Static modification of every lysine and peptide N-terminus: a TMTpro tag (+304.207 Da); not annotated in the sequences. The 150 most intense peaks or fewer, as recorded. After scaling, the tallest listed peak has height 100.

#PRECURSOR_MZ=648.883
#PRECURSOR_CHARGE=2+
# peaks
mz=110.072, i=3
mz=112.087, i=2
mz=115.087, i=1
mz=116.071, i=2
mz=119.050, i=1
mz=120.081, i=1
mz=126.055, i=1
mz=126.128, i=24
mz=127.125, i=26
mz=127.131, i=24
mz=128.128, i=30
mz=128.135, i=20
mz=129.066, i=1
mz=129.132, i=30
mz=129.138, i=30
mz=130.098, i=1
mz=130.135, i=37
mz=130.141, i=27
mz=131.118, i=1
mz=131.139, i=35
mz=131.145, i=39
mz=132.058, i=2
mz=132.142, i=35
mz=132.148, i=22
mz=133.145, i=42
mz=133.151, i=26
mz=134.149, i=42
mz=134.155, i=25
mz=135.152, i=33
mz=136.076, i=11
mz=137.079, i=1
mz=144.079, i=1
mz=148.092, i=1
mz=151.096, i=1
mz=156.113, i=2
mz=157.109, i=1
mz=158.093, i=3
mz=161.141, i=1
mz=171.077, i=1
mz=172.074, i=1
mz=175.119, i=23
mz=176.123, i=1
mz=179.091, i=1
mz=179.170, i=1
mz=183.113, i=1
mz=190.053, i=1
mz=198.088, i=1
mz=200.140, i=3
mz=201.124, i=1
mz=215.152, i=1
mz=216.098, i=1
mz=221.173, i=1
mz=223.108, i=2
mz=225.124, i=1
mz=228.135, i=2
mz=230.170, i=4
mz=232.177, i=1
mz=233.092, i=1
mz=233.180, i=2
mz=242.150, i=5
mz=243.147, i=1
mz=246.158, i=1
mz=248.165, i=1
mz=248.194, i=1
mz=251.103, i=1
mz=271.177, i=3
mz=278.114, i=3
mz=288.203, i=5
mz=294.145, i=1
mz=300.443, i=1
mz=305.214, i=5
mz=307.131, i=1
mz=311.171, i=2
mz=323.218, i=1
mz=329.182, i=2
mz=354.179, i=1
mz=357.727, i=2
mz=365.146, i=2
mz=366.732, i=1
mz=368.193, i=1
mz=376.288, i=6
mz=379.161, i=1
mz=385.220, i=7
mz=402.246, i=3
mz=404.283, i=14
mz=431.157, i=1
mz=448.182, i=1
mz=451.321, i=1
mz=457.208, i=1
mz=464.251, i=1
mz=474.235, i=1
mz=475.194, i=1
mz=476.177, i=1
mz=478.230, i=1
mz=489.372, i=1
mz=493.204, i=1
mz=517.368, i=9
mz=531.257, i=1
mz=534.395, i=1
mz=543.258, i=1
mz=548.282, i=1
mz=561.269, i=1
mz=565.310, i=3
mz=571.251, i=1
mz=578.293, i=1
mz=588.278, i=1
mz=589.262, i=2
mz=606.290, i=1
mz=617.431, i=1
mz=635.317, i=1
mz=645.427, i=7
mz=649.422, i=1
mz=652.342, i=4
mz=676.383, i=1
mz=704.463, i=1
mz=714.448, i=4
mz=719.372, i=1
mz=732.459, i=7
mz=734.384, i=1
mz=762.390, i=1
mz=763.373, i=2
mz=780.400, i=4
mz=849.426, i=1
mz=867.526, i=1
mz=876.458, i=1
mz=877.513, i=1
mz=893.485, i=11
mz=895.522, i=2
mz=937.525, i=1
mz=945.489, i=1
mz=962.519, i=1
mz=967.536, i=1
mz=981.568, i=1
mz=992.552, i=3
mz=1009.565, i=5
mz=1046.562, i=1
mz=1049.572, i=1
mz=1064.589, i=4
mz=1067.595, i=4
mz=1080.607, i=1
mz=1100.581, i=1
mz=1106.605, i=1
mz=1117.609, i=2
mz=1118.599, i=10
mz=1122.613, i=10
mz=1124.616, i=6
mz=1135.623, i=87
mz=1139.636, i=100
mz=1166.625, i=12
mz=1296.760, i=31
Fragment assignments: 175.119 is y1; 288.203 is y2; 402.246 is y3; 565.310 is y4; 652.342 is y5; 780.400 is y6; 893.485 is y7; 404.283 is b1; 517.368 is b2; 645.427 is b3; 732.459 is b4; 895.522 is b5; 1009.565 is b6; 157.109 is y1-H2O; 158.093 is y1-NH3; 271.177 is y2-NH3; 385.220 is y3-NH3; 548.282 is y4-NH3; 635.317 is y5-NH3; 762.390 is y6-H2O; 763.373 is y6-NH3; 876.458 is y7-NH3; 714.448 is b4-H2O; 877.513 is b5-H2O; 376.288 is a1; 489.372 is a2; 617.431 is a3; 704.463 is a4; 867.526 is a5; 981.568 is a6; 1296.760 is p; 311.171 is internal-IQS-H2O; 329.182 is internal-IQS; 365.146 is internal-SYN; 379.161 is internal-QSY; 478.230 is internal-SYNI; 493.204 is internal-QSYN; 112.087 is imm. R-NH3; 136.076 is imm. Y; 305.214 is cleaved tag; 126.128 is reporter ion; 127.125 is reporter ion; 127.131 is reporter ion; 128.128 is reporter ion; 128.135 is reporter ion; 129.132 is reporter ion; 129.138 is reporter ion; 130.135 is reporter ion; 130.141 is reporter ion; 131.139 is reporter ion; 131.145 is reporter ion; 132.142 is reporter ion; 132.148 is reporter ion; 133.145 is reporter ion; 133.151 is reporter ion; 134.149 is reporter ion; 134.155 is reporter ion; 135.152 is reporter ion; 137.079 is imm. Y M+1; 176.123 is y1 M+1
Ranked matches:
#1 VIQSYNIR - high, 99%
Monoisotopic mass: 1295.7522 Da | Bonds covered: 7 of 7 | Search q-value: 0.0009 | From protein: Alpha-actinin-2 (ACTN2, P35609) | Position in protein: 585-592 | Taxon: Homo sapiens | Residues whose order the peaks leave open: none

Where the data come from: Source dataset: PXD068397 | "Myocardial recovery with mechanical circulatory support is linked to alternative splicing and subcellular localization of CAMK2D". The sample was sourced from Homo sapiens. Cleaved with trypsin. For these measurements the instrument was Q Exactive HF-X. Note that fragments of known charge are reported as if singly charged.